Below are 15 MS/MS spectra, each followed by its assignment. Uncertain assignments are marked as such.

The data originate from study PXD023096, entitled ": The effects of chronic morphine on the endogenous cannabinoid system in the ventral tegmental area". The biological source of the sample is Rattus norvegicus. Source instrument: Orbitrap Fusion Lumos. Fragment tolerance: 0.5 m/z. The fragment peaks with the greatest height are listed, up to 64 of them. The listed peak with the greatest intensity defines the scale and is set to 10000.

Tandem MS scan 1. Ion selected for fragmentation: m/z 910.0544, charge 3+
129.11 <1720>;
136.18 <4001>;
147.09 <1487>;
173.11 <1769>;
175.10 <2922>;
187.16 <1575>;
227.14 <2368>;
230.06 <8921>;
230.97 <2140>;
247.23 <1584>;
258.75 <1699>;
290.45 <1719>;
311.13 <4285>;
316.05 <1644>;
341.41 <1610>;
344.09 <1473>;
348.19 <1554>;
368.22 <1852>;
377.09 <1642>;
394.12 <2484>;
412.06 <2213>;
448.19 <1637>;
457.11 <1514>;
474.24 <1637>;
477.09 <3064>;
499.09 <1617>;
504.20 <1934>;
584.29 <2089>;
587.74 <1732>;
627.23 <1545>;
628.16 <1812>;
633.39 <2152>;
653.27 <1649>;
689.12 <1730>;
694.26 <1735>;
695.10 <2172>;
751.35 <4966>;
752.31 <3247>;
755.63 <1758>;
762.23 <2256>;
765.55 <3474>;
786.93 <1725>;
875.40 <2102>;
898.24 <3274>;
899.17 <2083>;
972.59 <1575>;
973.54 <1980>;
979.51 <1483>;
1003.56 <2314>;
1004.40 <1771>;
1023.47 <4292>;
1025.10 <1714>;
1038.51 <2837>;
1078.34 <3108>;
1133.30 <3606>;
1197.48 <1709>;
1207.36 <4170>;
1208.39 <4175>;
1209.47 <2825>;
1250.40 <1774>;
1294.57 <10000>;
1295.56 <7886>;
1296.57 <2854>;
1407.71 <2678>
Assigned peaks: no ion series assigned
What it could be: unidentified

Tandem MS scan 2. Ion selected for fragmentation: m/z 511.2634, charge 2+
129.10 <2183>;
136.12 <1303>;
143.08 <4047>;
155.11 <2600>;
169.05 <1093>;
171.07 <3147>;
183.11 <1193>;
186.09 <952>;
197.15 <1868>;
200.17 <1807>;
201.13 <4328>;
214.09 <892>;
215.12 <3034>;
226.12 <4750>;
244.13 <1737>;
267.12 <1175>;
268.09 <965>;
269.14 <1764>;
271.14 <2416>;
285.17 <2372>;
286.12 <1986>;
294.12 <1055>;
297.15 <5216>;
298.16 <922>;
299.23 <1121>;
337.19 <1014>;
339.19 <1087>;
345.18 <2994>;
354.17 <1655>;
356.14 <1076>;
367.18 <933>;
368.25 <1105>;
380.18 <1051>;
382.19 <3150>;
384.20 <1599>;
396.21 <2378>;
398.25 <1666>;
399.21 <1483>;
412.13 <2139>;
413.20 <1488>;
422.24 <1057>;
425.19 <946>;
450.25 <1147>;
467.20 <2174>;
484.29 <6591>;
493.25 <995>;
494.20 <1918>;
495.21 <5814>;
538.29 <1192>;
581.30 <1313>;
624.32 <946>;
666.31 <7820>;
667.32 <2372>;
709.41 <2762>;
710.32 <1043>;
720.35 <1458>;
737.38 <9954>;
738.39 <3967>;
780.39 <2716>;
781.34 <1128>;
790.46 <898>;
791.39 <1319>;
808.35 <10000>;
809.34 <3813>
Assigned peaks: no ion series assigned
What it could be: unknown

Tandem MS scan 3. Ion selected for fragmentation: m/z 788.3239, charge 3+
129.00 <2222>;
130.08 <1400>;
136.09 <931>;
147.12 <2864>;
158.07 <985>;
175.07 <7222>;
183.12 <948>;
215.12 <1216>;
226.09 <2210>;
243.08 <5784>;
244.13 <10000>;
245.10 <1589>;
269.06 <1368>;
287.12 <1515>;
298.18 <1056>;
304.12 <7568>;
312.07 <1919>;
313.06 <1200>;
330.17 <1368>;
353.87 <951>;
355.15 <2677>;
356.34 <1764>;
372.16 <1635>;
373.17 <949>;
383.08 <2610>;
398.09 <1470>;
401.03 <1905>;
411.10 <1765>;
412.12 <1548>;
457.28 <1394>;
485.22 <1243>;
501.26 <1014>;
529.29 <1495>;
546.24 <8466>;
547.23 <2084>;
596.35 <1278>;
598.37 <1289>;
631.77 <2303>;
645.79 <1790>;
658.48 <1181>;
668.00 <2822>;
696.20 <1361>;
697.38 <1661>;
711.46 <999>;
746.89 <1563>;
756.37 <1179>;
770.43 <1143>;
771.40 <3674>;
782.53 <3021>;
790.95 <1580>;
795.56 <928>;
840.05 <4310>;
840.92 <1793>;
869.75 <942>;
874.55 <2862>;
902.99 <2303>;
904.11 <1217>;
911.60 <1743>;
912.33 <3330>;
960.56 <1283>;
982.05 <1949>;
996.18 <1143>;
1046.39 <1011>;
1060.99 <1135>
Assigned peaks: no ion series assigned
What it could be: unknown

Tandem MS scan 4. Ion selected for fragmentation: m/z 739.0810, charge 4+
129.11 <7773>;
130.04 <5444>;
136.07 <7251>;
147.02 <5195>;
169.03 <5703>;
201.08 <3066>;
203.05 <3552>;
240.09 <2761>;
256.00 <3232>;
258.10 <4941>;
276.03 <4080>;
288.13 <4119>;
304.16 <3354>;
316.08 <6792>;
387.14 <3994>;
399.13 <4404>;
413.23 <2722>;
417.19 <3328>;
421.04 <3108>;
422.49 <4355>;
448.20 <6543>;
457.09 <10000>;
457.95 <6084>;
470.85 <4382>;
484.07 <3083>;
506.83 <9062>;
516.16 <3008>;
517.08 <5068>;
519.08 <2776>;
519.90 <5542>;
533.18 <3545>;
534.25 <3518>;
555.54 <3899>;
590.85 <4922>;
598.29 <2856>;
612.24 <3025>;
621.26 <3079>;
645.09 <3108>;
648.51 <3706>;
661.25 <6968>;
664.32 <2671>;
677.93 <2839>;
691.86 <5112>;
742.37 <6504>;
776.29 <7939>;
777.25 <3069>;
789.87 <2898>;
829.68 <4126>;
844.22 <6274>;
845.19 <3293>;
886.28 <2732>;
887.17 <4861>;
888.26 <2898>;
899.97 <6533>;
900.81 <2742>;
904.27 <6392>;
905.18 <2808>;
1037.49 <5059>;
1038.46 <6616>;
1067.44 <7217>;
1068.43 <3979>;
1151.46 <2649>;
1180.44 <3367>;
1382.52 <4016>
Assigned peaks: 147.02: y1+, 276.03: y2+, 203.05: y3++, 533.18: y4+, 661.25: y5+, 776.29: y6+, 904.27: y7+, 1067.44: y8+, 1180.44: y9+, 590.85: y9++, 1382.52: y11+, 691.86: y11++, 742.37: y12++, 899.97: y15++, 829.68: b15++, 887.17: b16++, 886.28: y7-H2O+, 789.87: y13-H2O++, 517.08: b5-H3PO4+, 136.07: imm. Y, 777.25: y6+ isotope, 905.18: y7+ isotope, 1068.43: y8+ isotope
What it could be:
1. QGFS(+79.97)DKESPVSDLTSDLYQDKQEEK | 50%
2. QGFSDKES(+79.97)PVSDLTSDLYQDKQEEK | 45%
Positional isomers that this scan does not fully resolve.
Organism: Rattus norvegicus

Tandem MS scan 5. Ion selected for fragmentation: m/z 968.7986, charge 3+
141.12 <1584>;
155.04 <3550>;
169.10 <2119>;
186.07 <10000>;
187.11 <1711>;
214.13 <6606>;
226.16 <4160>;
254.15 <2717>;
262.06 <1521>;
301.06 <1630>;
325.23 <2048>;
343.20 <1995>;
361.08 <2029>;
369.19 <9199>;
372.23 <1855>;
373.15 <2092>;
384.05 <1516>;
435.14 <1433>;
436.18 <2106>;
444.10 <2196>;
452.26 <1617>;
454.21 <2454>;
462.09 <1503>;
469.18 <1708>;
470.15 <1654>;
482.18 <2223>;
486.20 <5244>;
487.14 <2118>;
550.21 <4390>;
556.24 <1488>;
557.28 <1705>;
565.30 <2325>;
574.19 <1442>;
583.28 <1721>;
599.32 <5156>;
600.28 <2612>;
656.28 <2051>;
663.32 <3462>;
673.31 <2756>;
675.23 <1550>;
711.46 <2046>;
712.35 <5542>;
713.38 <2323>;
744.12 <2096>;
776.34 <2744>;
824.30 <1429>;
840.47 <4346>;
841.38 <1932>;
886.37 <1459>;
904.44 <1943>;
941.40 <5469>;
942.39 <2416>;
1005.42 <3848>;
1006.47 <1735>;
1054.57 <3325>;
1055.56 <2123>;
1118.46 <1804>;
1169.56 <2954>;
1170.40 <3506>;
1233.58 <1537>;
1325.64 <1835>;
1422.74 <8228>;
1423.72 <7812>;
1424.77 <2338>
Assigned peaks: no ion series assigned
What it could be: unassigned

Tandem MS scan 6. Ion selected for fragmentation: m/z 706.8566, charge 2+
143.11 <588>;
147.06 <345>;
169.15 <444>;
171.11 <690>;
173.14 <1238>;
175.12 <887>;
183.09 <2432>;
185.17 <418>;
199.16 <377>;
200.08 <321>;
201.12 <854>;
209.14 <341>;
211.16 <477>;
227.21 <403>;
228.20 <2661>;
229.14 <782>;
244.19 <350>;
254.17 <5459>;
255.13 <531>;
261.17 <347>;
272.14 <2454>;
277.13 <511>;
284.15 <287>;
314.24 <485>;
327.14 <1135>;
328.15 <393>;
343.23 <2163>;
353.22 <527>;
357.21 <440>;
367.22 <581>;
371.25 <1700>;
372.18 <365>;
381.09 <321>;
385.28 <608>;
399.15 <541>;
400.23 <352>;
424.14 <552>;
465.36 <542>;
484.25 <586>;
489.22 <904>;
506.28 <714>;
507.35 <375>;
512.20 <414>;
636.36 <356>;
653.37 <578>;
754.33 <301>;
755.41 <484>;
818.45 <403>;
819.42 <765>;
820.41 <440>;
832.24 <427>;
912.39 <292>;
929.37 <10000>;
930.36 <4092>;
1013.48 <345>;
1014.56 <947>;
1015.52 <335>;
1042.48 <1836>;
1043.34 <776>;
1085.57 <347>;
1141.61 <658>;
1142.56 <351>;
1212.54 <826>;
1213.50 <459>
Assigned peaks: 175.12: y1+, 272.14: y2+, 371.25: y3+, 484.25: y4+, 1212.54: y9+, 201.12: b2+, 357.21: b3+, 327.14: b5++, 929.37: b7+, 1042.48: b8+, 1141.61: b9+, 254.17: y2-H2O+, 353.22: y3-H2O+, 183.09: b2-H2O+, 912.39: b7-NH3+, 173.14: a2+, 1014.56: a8+, 372.18: y3+ isotope, 930.36: b7+ isotope, 1043.34: b8+ isotope, 1142.56: b9+ isotope, 1213.50: y9+ isotope
What it could be:
1. LSRNT(+79.97)YNLVPR | 60%
2. LSRNTY(+79.97)NLVPR | 30%
Positional isomers that this scan does not fully resolve.
Organism: Rattus norvegicus

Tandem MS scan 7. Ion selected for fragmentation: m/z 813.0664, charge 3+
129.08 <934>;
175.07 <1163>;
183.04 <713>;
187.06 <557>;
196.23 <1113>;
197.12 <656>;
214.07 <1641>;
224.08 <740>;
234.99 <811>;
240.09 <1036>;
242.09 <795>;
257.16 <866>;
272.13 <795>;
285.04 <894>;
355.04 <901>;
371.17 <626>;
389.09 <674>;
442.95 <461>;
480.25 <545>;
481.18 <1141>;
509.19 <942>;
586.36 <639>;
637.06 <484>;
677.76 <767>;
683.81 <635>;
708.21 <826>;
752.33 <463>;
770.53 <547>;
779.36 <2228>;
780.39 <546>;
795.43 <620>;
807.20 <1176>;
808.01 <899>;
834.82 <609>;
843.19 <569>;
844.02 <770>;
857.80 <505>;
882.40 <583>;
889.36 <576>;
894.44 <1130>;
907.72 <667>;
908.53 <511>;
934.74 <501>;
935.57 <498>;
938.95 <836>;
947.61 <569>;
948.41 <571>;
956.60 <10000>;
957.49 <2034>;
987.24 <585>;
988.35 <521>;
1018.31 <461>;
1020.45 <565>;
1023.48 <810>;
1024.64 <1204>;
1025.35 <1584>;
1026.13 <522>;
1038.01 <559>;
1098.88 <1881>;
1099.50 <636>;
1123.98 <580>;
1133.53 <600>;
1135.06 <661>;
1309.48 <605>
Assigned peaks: no ion series assigned
What it could be: no peptide assigned

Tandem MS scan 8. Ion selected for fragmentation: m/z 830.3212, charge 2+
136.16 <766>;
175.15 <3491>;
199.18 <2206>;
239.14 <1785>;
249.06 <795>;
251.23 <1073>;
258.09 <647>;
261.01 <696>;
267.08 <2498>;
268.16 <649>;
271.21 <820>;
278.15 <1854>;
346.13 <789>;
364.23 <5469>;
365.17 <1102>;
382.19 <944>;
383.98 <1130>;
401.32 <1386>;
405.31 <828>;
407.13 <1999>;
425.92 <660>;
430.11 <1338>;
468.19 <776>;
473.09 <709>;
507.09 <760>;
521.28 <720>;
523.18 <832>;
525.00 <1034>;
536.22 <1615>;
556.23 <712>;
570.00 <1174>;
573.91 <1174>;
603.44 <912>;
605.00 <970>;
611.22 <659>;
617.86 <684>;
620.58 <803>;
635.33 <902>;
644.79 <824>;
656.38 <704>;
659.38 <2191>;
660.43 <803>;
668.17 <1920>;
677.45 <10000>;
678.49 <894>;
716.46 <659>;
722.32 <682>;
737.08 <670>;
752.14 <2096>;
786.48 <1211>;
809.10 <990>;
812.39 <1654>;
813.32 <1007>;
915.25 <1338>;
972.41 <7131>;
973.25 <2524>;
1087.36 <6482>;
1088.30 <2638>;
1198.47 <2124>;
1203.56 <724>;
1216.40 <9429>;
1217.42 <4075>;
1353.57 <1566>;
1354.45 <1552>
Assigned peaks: no ion series assigned
What it could be: no confident match

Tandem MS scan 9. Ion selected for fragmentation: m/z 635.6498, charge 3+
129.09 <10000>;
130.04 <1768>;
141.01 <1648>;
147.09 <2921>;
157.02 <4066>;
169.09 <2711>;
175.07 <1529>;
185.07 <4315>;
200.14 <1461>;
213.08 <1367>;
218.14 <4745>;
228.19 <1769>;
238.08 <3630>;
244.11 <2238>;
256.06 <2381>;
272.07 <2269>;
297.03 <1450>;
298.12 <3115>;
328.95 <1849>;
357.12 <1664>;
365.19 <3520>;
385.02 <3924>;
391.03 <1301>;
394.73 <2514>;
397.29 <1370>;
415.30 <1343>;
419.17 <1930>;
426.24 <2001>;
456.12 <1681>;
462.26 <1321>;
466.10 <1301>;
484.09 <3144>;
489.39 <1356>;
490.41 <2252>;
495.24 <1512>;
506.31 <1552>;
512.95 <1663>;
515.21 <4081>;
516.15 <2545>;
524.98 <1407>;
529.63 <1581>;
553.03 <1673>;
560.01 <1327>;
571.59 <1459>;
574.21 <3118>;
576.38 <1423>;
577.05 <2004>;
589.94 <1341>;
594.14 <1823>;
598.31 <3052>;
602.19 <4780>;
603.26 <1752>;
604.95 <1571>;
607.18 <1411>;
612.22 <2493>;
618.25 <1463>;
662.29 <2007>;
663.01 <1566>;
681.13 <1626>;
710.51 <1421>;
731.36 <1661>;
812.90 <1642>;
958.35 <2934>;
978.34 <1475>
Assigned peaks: 147.09: y1+, 218.14: y2+, 515.21: y5+, 602.19: y6+, 415.30: y8++, 958.35: y9+, 185.07: b2+, 256.06: b3+, 385.02: b4+, 484.09: b5+, 612.22: b6+, 129.09: y1-H2O+, 200.14: y2-H2O+, 598.31: y12-H3PO4++, 662.29: y13-H3PO4++, 238.08: b3-H2O+, 466.10: b5-H2O+, 594.14: b6-H2O+, 978.34: b10-H3PO4+, 157.02: a2+, 574.21: y16+++ or y17-H3PO4+++, 603.26: y6+ isotope
What it could be:
1. SPAEVKS(+79.97)PAEVKSPAEAK | 95%
Formula: C79H134N21O31P
Precursor mass error: -0.9 ppm
Organism: Rattus norvegicus
Stretches of unproven order: S1-P2, S7-A9, V11-K12, P14-E16

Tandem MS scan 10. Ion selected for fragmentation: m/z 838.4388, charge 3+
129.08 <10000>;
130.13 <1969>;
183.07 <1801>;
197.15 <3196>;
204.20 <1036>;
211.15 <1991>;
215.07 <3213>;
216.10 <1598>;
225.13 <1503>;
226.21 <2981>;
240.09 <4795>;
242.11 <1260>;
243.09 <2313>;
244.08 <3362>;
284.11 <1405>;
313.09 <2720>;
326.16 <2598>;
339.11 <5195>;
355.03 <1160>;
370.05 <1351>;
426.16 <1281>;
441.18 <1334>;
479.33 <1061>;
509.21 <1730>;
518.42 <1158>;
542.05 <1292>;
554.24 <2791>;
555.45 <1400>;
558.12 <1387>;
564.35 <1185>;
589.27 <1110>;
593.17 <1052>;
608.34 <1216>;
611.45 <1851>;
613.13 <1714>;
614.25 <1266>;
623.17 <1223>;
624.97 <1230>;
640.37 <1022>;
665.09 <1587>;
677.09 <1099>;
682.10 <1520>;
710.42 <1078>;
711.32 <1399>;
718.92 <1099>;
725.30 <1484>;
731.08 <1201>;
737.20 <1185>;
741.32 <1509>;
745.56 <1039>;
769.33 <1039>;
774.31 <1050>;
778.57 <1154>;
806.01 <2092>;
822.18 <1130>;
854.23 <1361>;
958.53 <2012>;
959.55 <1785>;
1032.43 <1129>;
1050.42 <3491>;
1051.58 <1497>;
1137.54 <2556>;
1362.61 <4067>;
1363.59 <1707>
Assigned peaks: 244.08: y2+, 711.32: y7+, 731.08: y14++, 243.09: b2+, 710.42: b6+, 129.08: y1-H2O+, 313.09: y3-H3PO4+, 370.05: y4-H3PO4+, 441.18: y5-H3PO4+, 623.17: y6-NH3+, 613.13: y7-H3PO4+, 741.32: y8-H3PO4+, 1137.54: y12-H3PO4+, 1362.61: y14-H3PO4+, 225.13: b2-H2O+, 215.07: a2+, 806.01: precursor-H3PO4+++
What it could be:
1. ELEKPIQSKPQSPVIQATAGS(+79.97)PK | 98%
Formula: C107H182N29O38P
Precursor mass error: +0.3 ppm
Organism: Rattus norvegicus
Stretches of unproven order: E1-L2, E3-I6, Q7-K9, P10-Q16, A17-S21, P22-K23

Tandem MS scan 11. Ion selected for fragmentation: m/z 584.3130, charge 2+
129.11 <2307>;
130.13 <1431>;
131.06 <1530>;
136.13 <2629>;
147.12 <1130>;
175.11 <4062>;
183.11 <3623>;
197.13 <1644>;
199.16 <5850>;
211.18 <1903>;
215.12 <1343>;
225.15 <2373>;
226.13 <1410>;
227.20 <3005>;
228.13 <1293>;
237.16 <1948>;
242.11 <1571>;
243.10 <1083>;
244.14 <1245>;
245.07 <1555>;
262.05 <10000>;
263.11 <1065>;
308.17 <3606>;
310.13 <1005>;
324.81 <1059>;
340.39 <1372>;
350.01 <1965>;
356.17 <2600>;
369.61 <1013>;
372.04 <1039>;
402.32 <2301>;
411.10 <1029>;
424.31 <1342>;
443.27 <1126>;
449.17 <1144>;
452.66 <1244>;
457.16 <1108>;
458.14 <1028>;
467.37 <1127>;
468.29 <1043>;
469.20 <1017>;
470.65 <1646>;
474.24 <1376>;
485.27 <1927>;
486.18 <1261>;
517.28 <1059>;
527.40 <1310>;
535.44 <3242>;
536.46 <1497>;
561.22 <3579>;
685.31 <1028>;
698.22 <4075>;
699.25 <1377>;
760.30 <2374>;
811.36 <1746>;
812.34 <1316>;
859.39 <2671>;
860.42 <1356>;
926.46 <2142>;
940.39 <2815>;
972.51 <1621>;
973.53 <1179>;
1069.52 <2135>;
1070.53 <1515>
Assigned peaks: 175.11: y1+, 356.17: y2+, 485.27: y3+, 940.39: y7+, 527.40: y8++, 227.20: b2+, 199.16: a2+
What it could be:
1. IIQLLTET(+79.97)R as its M+1 isotope | 90%
2. IIQLLT(+79.97)ETR as its M+1 isotope | 5%
Positional isomers that this scan does not fully resolve.
Formula: C48H88N13O18P
Organism: Rattus norvegicus
Stretches of unproven order: Q3-T6

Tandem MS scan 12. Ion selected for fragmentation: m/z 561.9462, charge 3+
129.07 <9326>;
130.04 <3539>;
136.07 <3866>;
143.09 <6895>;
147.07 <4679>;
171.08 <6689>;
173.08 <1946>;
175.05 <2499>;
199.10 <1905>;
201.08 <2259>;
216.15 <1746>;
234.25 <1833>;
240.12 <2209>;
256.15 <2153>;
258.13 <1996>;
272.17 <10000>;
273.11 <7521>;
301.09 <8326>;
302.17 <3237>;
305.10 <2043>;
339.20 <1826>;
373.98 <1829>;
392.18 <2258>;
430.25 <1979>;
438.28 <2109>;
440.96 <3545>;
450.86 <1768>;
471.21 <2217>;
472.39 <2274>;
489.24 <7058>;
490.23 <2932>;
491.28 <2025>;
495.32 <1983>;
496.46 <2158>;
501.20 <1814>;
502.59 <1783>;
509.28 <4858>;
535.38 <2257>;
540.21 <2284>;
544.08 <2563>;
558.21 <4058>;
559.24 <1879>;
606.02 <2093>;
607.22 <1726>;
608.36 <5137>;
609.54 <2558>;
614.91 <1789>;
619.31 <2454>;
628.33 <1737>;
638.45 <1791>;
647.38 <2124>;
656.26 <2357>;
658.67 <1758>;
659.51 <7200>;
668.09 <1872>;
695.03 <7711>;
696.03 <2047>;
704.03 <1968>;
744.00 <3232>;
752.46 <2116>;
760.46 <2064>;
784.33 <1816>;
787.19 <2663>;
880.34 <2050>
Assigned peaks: 147.07: y1+, 234.25: y2+, 305.10: y3+, 392.18: y4+, 489.24: y5+, 656.26: y6+, 784.33: y7+, 171.08: b2+, 450.86: b8++, 129.07: y1-H2O+, 216.15: y2-H2O+, 471.21: y5-H2O+, 558.21: y6-H3PO4+, 744.00: y14-H3PO4++, 608.36: b6-H3PO4+, 760.46: b14-H2O++, 143.09: a2+, 440.96: y9-H3PO4++ or y8++, 658.67: y11++ or y12-H3PO4++, 490.23: y5+ isotope, 559.24: y6-H3PO4+ isotope, 609.54: b6-H3PO4+ isotope
What it could be:
1. VAVVRT(+79.97)PPKS(+79.97)PSASK | 95%
Formula: C67H120N20O26P2
Precursor mass error: +0.6 ppm
Organism: Rattus norvegicus
Stretches of unproven order: V1-A2, V3-P8

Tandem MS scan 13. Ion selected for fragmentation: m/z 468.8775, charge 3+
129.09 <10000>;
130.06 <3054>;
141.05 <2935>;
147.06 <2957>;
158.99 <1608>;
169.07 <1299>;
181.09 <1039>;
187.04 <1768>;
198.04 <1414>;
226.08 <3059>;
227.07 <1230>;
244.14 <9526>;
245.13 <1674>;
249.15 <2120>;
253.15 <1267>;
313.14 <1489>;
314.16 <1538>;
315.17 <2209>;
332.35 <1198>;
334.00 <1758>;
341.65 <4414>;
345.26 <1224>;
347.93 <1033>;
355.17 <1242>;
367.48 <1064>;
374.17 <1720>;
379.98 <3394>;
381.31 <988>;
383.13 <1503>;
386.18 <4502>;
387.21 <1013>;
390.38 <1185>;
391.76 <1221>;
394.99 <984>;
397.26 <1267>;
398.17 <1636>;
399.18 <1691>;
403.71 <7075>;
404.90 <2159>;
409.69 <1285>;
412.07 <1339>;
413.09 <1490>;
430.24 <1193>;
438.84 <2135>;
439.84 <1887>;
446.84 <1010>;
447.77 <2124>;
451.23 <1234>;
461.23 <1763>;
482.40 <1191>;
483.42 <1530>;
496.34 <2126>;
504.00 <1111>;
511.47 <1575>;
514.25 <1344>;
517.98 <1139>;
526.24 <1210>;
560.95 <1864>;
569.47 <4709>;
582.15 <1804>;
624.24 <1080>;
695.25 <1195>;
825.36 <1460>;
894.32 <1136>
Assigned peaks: 147.06: y1+, 244.14: y2+, 315.17: y3+, 386.18: y4+, 514.25: y5+, 314.16: y6++, 398.17: y7++, 526.24: y9++, 187.04: b2+, 129.09: y1-H2O+, 226.08: y2-H2O+, 496.34: y5-H2O+, 560.95: y10-H3PO4++, 169.07: b2-H2O+, 397.26: b7-H3PO4++, 461.23: b8-H3PO4++, 387.21: y4+ isotope
What it could be:
1. ADS(+79.97)KES(+79.97)LKAAPK | 99%
Formula: C53H95N15O25P2
Precursor mass error: +0.6 ppm
Organism: Rattus norvegicus
Stretches of unproven order: A1-D2, K4-E5

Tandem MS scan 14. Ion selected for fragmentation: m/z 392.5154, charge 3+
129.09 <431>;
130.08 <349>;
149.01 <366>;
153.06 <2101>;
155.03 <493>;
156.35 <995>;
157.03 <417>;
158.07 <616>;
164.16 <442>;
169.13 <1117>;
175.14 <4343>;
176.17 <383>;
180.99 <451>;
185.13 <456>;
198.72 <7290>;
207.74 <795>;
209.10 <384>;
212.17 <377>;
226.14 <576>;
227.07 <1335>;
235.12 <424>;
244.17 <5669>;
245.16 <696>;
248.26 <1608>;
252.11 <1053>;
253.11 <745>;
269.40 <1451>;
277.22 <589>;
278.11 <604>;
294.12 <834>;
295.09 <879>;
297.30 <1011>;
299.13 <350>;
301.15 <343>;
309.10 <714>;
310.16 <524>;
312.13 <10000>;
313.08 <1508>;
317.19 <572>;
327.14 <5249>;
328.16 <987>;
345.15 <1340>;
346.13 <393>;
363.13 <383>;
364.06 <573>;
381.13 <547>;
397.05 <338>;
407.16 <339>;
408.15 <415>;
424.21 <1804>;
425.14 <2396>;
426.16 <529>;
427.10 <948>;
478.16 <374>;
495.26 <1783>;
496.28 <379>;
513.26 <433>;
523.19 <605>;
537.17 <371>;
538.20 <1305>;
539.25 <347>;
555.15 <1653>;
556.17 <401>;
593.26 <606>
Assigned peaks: 175.14: y1+, 312.13: y2+, 427.10: y3+, 555.15: y4+, 244.17: b2+, 425.14: b3+, 294.12: y2-H2O+, 295.09: y2-NH3+, 538.20: y4-NH3+, 226.14: b2-H2O+, 227.07: b2-NH3+, 327.14: b3-H3PO4+, 407.16: b3-H2O+, 408.15: b3-NH3+, 164.16: b3-H3PO4++, 426.16: b3+ isotope, 539.25: y4-NH3+ isotope, 556.17: y4+ isotope
What it could be:
1. SRT(+79.97)PVQDHR | 95%
Formula: C44H75N18O18P
Precursor mass error: -0.1 ppm
Organism: Rattus norvegicus
Stretches of unproven order: S1-R2, P4-V5

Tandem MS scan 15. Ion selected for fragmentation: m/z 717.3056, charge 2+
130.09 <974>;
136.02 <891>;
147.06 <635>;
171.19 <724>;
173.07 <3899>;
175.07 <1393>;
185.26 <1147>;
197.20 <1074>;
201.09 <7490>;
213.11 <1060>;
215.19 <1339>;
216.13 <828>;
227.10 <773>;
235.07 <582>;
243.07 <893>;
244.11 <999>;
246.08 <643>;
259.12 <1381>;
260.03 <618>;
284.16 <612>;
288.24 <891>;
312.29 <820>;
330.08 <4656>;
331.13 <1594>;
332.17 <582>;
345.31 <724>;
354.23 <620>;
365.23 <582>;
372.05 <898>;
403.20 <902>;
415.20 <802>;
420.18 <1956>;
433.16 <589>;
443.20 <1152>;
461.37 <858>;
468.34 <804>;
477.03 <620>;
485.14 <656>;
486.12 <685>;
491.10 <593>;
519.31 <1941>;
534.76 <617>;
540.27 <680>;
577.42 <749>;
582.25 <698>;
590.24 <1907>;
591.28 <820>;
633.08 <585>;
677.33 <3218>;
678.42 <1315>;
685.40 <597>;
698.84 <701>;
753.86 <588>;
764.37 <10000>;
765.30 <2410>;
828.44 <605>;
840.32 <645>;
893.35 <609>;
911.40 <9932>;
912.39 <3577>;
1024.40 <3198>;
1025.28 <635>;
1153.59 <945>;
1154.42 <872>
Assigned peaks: 175.07: y1+, 246.08: y2+, 420.18: y4+, 519.31: y5+, 677.33: y7+, 201.09: b2+, 330.08: b3+, 443.20: b4+, 403.20: y4-NH3+, 893.35: y9-H3PO4+, 173.07: a2+, 415.20: a4+, 590.24: b5+ or y6+, 678.42: y7+ isotope
What it could be:
1. AEELFS(+79.97)SAVCAAR | 90%
2. AEELFSS(+79.97)AVCAAR | 5%
Positional isomers that this scan does not fully resolve.
Formula: C57H93N16O23PS
Precursor mass error: -6.4 ppm
Organism: Rattus norvegicus
Stretches of unproven order: A1-E2, F5-S6, S7-A8, C10-A11